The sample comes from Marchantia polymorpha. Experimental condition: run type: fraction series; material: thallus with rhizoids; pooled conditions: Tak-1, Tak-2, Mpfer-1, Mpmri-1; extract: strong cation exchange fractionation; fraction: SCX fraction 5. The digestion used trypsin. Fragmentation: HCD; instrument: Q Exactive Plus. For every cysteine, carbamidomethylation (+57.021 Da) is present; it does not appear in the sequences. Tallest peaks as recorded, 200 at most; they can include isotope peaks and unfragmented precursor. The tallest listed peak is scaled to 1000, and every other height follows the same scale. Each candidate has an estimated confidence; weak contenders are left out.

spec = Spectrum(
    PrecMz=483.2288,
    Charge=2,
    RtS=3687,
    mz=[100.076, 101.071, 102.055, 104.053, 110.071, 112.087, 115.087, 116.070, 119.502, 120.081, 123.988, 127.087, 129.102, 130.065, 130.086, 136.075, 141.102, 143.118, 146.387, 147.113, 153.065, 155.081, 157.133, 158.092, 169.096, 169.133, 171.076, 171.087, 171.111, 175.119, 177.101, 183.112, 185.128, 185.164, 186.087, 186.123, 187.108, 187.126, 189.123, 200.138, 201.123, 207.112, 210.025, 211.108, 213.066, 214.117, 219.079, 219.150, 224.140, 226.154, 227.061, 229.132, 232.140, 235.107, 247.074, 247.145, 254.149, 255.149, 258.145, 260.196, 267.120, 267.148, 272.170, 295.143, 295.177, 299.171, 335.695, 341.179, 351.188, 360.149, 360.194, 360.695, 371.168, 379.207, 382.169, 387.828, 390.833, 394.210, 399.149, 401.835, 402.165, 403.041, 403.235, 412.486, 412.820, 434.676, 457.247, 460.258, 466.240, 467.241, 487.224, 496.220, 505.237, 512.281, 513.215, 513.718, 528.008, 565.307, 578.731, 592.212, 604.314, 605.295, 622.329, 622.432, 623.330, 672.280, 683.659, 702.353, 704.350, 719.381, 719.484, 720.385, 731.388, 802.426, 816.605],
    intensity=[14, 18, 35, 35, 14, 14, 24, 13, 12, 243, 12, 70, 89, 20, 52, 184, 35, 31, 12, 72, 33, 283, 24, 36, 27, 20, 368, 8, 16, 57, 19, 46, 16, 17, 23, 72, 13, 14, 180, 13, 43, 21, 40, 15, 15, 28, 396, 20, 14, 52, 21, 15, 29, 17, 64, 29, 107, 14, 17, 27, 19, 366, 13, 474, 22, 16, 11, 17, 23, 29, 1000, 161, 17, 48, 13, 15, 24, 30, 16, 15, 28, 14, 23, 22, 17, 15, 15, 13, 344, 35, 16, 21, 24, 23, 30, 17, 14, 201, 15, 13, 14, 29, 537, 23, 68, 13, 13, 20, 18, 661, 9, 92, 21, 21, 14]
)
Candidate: DMPGVSFGR (firm, 99%)
Error: -0.6 ppm | Intensity explained: 58% | Backbone bonds with an ion: 7 of 8 | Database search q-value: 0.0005 | Taxon: Marchantia polymorpha | Measured neutral mass: 964.443 Da | Order not shown by the fragments: D1-M2
Fragment assignments: {"175.119": "y1 +R", "232.140": "y2 +G", "379.207": "y3 +F", "466.240": "y4 +S", "565.307": "y5 +V", "622.329": "y6 +G", "719.381": "y7 +P", "360.194": "y7^2+", "247.074": "b2 +DM", "158.092": "y1-NH3", "604.314": "y6-H2O", "702.353": "y7-NH3", "351.188": "y7-H2O^2+", "219.079": "a2", "127.087": "int. PG-CO", "155.081": "int. PG", "169.096": "int. VS-H2O", "187.108": "int. VS", "207.112": "int. SF-CO", "235.107": "int. SF", "254.149": "int. PGV", "341.179": "int. PGVS", "104.053": "imm M", "112.087": "imm R-NH3", "120.081": "imm F", "360.695": "y7^2+ isotope", "467.241": "y4 isotope", "623.330": "y6 isotope", "720.385": "y7 isotope"}